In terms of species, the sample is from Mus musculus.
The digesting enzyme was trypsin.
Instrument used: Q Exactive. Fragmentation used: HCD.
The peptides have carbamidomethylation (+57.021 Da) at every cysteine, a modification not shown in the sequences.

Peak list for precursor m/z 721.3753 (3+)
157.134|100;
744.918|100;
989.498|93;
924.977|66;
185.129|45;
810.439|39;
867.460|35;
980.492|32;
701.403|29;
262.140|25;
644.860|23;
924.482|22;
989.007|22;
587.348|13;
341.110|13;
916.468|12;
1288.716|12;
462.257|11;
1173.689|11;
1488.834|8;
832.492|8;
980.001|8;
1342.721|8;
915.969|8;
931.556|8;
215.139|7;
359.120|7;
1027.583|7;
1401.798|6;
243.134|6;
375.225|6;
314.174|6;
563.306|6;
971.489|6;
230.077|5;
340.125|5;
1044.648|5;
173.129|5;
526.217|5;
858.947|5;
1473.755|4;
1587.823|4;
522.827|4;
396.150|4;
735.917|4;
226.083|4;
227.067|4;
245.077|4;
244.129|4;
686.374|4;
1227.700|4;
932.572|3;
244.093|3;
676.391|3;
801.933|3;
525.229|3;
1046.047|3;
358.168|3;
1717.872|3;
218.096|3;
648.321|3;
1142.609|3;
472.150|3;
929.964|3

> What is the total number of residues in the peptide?
Its length is 19 residues.

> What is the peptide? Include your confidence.
- ALEN[Deamidated]NMSLDEIVRLTSIDK - fairly high

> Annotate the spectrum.
  157.134 a2
  744.918 y13++
  989.498 y17++
  924.977 y16++
  185.129 b2
  810.439 y14++
  867.460 y15++
  980.492 y17-H2O++
  701.403 y12++
  262.140 y2
  644.860 y11++
  587.348 y10++
  341.110 int EN[Deamidated]N-H2O
  916.468 y16-NH3++
  1288.716 y11
  462.257 y4
  1173.689 y10
  1488.834 y13
  832.492 y7
  915.969 y16-H2O++
  931.556 y8
  215.139 int LT
  359.120 int EN[Deamidated]N
  1401.798 y12
  243.134 int LE
  375.225 y3
  314.174 b3
  563.306 y5
  230.077 int N[Deamidated]N
  1044.648 y9
  526.217 b5-NH3
  858.947 y15-NH3++
  522.827 y9++
  735.917 y13-H2O++
  227.067 int EN[Deamidated]-H2O
  245.077 int EN[Deamidated]
  244.129 y2-H2O
  676.391 y6
  801.933 y14-NH3++
  525.229 b5-H2O
  1046.047 y18++